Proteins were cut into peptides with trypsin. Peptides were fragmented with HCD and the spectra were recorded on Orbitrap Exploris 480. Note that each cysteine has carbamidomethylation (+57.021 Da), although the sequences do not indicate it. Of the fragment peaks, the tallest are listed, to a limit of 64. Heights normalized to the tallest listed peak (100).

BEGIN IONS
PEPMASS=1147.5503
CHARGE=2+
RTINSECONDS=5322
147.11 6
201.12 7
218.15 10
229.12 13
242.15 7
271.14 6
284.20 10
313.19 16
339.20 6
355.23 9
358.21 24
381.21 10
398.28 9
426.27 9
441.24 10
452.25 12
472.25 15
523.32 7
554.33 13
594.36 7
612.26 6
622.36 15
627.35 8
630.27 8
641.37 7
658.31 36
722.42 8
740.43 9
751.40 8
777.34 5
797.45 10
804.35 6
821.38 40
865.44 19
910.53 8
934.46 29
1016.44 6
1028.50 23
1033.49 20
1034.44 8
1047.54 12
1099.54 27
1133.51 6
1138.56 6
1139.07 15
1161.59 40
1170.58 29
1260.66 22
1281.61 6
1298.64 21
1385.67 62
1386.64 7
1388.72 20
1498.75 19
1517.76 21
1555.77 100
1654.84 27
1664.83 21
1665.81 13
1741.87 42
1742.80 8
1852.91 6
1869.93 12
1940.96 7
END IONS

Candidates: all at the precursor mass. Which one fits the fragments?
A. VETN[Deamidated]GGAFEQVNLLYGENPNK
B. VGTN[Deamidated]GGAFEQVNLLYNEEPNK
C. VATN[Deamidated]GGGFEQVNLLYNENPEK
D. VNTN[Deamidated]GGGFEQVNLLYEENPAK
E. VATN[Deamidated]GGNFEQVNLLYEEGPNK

Candidate A: VETN[Deamidated]GGAFEQVNLLYGENPNK. Matched b and y ion counts: 18 for A, 2 for B, 1 for C, 2 for D and 2 for E.

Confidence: highly likely
Identified fragments: 147.11 [y1], 358.21 [y3], 472.25 [y4], 658.31 [y6], 821.38 [y7], 934.46 [y8], 1047.54 [y9], 1161.59 [y10], 1260.66 [y11], 1388.72 [y12], 1517.76 [y13], 1664.83 [y14], 1033.49 [y19(2+)], 229.12 [b2], 630.27 [b7], 777.34 [b8], 1034.44 [b10], 1133.51 [b11], 804.35 [y7-NH3], 612.26 [b7-H2O], 1016.44 [b10-H2O], 201.12 [a2]